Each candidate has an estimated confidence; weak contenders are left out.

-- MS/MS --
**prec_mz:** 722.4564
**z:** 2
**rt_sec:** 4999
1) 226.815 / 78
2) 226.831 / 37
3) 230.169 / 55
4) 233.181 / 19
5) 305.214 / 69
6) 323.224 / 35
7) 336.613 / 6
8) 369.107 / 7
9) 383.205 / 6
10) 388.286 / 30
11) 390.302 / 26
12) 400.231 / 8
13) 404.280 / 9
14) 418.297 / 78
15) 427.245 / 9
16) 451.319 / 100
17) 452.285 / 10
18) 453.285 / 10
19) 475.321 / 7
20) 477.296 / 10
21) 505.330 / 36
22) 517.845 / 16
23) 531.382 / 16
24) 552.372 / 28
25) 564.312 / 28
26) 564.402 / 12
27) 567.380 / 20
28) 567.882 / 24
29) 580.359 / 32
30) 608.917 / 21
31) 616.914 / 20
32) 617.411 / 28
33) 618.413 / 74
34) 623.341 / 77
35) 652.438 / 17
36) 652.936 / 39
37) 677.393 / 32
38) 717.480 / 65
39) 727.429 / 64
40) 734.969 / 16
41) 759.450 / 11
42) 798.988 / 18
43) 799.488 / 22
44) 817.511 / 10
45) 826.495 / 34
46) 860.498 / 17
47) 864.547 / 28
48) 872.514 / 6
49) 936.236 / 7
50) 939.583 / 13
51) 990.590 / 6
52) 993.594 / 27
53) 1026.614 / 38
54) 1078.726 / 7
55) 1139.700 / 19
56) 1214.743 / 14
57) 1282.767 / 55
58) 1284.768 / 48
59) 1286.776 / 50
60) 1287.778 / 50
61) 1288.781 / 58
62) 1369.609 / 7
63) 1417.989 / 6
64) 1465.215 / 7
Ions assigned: y1 at 451.319, y2 at 580.359, y3 at 727.429, y4 at 826.495, y5 at 939.583, y6 at 1026.614, b1 at 418.297, b2 at 505.330, b3 at 618.413, b4 at 717.480, b5 at 864.547, b6 at 993.594, a1 at 390.302, tag ion at 305.214
Sequence: (tmtpro)-LSLVFEK(tmtpro)
Certainty: 0.99
Mods: a TMTpro tag on the N-terminus and a TMTpro tag on K7
Elemental formula: C56[13C]14H116N10[15N]4O17
Precursor mass error: -0.8 ppm
Intensity explained: 37%
Bonds covered: 6 of 6
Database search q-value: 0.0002
From protein: Transcription-repair-coupling factor (mfd, Q6MGN1)

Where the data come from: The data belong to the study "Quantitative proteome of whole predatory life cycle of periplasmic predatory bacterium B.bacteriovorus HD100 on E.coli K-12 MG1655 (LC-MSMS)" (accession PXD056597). Sample organism: Bdellovibrio bacteriovorus HD100. Sample conditions: strain: HD100 and K-12 MG1655; material: cell pellet; genotype: wild type; medium: Ca/HEPES buffer. Enzyme: trypsin. Acquired on Orbitrap Fusion Lumos.